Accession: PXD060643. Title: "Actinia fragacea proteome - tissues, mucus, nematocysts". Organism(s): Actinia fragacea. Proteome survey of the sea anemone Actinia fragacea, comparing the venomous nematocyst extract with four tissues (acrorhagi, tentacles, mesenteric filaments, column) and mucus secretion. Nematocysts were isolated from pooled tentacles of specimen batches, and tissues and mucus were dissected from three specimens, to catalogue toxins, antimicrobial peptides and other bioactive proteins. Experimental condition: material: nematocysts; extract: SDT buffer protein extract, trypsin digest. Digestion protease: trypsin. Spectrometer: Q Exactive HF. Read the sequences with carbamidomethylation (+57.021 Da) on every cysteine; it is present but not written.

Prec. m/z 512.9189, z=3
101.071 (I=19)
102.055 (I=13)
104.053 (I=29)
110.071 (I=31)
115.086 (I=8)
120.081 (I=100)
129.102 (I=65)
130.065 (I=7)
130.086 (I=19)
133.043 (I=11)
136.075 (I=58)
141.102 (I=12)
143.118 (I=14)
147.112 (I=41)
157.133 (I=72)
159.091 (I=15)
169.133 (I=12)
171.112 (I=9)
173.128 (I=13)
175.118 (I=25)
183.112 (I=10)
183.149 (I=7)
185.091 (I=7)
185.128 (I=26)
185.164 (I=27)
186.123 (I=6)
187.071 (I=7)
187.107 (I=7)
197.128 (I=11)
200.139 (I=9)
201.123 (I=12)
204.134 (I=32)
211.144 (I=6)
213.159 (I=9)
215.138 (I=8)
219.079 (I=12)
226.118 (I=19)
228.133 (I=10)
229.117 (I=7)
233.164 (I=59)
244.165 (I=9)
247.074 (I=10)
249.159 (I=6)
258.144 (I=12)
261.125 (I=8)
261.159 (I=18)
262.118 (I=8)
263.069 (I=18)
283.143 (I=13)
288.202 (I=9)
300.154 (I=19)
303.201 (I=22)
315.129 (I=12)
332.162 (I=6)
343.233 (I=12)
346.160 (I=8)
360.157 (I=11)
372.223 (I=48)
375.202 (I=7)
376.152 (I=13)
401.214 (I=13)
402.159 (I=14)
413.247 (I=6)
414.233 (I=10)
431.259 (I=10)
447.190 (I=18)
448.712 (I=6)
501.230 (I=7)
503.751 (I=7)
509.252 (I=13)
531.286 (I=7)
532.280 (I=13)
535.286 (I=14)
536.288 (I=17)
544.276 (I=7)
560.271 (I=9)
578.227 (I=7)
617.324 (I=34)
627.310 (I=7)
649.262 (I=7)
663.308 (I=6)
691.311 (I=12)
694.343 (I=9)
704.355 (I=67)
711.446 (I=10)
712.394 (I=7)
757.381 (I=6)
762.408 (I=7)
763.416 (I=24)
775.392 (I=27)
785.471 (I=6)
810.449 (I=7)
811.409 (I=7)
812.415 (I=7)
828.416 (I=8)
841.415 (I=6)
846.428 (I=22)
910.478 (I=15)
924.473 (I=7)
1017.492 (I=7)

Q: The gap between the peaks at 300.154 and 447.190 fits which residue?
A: Gap 147.036: methionine (M) with oxidation, residue mass 147.035.

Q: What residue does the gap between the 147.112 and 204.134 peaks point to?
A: Taking the difference yields 57.022, in agreement with glycine (G), residue mass 57.021.

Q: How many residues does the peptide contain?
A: Peptide length = 15 residues.

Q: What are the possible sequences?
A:
1. ALDM(+15.99)IMAASGEQVGK (very likely, 90%)
2. ALDMIM(+15.99)AASGEQVGK (long shot, 10%)
Same sequence; the site is what is uncertain.

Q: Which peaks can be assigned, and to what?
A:
101.071 imm. Q
102.055 imm. E
104.053 imm. M
129.102 y1-H2O
130.086 y1-NH3
147.112 y1
157.133 a2
185.128 b2
186.123 y2-H2O
187.107 y2-NH3
204.134 y2
300.154 b3
303.201 y3
315.129 int(GEQ)
376.152 int(LDM(+15.99))
402.159 int(SGEQ)
413.247 y4-H2O
414.233 y4-NH3
431.259 y4
447.190 b4
532.280 a5
560.271 b5
617.324 y6
627.310 b6-CH4SO
691.311 b6
704.355 y7
757.381 y8-H2O
775.392 y8
828.416 y9-H2O
846.428 y9
Further peaks fit a co-eluting peptide: IFNIYPQK, 2+, precursor 511.79. Ions: b2 261.159, y3 372.223, b3 375.202, y4 535.286, y6 762.408